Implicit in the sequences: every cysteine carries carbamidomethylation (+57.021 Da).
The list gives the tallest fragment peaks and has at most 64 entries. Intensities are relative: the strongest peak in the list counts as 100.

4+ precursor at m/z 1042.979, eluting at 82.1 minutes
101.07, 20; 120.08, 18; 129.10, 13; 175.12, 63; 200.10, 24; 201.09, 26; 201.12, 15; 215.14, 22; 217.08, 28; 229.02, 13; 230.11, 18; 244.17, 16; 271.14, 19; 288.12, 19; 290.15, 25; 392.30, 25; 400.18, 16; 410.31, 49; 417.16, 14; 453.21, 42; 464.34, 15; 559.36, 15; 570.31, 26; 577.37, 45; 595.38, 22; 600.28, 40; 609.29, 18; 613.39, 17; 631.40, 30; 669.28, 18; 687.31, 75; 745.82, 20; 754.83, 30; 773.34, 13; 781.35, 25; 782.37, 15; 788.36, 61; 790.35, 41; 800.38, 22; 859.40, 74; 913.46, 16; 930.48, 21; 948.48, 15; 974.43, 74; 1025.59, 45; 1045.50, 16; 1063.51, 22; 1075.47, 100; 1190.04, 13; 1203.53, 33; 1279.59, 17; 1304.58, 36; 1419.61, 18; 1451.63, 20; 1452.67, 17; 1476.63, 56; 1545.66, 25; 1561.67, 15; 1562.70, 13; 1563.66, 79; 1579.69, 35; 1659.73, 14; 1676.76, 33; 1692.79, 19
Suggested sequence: ELQTHPELDTDGDGALSEAEAQALLSGDTQTDATSFYDR selected as M+1
Confidence in the match: fairly high, 90%
Modifications: none
Formula: C174H267N47O72
Theoretical neutral mass: 4166.8676 Da
Bonds covered: 22 of 38
Species: Homo sapiens
Observed mass: 4167.887 Da (M+1 peak)
Residues whose order the peaks leave open: E1-L8, T10-D11, G12-D13, S17-A23
Matched peaks: 101.07 (imm. Q) | 120.08 (imm. F) | 175.12 (y1) | 200.10 (int(AQ)) | 201.09 (int(EA)) | 201.12 (int(LS)) | 215.14 (a2) | 217.08 (int(DT)) | 230.11 (int(QT)) | 271.14 (int(AQA)) | 288.12 (int(SEA)) | 290.15 (y2) | 400.18 (int(AEAQ)) | 417.16 (int(SEAE)) | 453.21 (y3) | 600.28 (y4) | 687.31 (y5) | 745.82 (b14-H2O(2+)) | 754.83 (b14(2+)) | 773.34 (y14-H2O(2+)) | 781.35 (b15-H2O(2+)) | 788.36 (y6) | 790.35 (b15(2+)) | 859.40 (y7) | 930.48 (b8-H2O) | 948.48 (b8) | 974.43 (y8) | 1045.50 (b9-H2O) | 1063.51 (b9) | 1075.47 (y9) | 1190.04 (b23(2+)) | 1203.53 (y10) | 1279.59 (b11) | 1304.58 (y11) | 1419.61 (y12) | 1451.63 (b13) | 1476.63 (y13) | 1545.66 (y14-H2O) | 1561.67 (b15-H2O) | 1563.66 (y14) | 1579.69 (b15) | 1659.73 (y15-NH3) | 1692.79 (b16)

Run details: Sample species: Homo sapiens. Precursors were fragmented using HCD.